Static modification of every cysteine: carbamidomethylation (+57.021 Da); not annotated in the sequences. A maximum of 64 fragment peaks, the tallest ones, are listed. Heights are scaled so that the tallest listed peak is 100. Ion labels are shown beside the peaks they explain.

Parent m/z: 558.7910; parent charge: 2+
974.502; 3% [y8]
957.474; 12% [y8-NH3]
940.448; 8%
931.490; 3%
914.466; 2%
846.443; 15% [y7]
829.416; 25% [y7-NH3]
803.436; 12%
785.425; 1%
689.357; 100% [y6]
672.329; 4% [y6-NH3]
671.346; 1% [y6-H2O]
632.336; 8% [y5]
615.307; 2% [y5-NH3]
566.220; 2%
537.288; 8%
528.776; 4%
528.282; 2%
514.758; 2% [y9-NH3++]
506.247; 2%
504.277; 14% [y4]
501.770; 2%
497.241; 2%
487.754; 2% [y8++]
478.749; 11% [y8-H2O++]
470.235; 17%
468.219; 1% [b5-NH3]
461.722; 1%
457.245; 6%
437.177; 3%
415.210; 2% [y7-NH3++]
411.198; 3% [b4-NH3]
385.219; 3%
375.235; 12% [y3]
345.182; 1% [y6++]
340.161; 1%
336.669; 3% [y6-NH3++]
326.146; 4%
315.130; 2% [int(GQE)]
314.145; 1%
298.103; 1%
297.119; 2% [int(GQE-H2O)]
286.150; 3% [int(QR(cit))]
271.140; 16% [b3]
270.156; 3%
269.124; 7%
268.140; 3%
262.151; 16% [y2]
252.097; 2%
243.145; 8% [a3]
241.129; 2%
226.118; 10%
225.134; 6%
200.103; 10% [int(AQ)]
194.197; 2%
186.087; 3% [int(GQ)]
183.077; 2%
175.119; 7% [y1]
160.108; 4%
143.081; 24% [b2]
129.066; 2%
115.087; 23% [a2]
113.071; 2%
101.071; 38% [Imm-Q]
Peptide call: AAQR(cit)GQELSR
Conf.: 99%
Mods: citrullination on R4; Calculated monoisotopic mass: 1115.5683 Da; Precursor error: -0.8 ppm; Cleavages seen: 8 of 9; Protein's organism: Homo sapiens; Residues the ladder does not order: none

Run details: The sample material stems from Homo sapiens. Sample details: material: saliva; clinical group: healthy; fraction: 8. The protein sample was treated with trypsin for digestion. Precursor fragmentation: HCD.